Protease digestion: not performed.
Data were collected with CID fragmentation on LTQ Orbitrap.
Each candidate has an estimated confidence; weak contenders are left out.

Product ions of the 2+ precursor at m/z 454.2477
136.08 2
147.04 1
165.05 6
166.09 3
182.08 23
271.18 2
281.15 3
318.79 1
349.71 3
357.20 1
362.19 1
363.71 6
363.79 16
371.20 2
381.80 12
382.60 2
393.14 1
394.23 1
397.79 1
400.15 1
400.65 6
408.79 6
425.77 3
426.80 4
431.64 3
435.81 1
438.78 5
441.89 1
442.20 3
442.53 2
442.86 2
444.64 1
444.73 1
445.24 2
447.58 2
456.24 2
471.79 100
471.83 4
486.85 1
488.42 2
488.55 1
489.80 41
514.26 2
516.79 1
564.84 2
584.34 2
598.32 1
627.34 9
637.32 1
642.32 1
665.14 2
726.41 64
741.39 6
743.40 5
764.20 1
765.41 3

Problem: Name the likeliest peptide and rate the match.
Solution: AAKGGELVY [near certain, 99%]

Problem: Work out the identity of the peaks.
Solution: 136.08 imm Y | 182.08 y1 | 271.18 b3 | 281.15 y2 | 363.71 b8^2 | 394.23 y3 | 445.24 prec-H2O^2 | 514.26 b6 | 627.34 b7 | 637.32 y6 | 726.41 b8 | 765.41 y7

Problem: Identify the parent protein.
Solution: Plectin (PLEC, Q15149), residues 3025 to 3033.

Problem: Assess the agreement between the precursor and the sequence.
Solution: m/z (calc) = 454.2478; error = -0.3 ppm.